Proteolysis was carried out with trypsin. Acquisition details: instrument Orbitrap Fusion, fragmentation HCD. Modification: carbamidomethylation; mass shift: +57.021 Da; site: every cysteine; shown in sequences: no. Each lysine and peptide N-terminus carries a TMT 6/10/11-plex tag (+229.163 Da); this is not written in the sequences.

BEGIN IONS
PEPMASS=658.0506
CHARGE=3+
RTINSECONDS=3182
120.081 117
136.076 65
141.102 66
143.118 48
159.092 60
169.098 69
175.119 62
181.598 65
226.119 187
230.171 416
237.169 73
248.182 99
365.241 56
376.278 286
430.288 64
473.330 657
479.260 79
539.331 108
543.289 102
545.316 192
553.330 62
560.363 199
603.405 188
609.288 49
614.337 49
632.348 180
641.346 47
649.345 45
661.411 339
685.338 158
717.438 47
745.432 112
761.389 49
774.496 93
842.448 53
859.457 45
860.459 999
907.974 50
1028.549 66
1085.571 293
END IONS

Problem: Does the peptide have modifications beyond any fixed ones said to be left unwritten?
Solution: No.

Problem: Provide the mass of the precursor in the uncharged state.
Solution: Evaluating 3 × (m/z − 1.00728) gives 1971.130 Da.

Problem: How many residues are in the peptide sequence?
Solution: Its length is 15 residues.

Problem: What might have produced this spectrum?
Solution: {"SLDSLDPAGLLTSPK": "almost certain, 99%"}

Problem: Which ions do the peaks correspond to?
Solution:
141.102	internal PA-CO
169.098	internal PA
226.119	internal PAG
230.171	whole tag
237.169	y2^2
376.278	y1
430.288	b2
473.330	y2
545.316	b3
560.363	y3
614.337	b4-H2O
632.348	b4
661.411	y4
717.438	a5
745.432	b5
774.496	y5
842.448	b6-H2O
860.459	b6
1028.549	b8
1085.571	b9

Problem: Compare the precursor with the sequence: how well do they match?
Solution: A theoretical m/z of 658.0504 puts the error at +0.3 ppm.

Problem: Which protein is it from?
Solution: Disks large-associated protein 1 (Dlgap1, P97836), residues 425 to 439.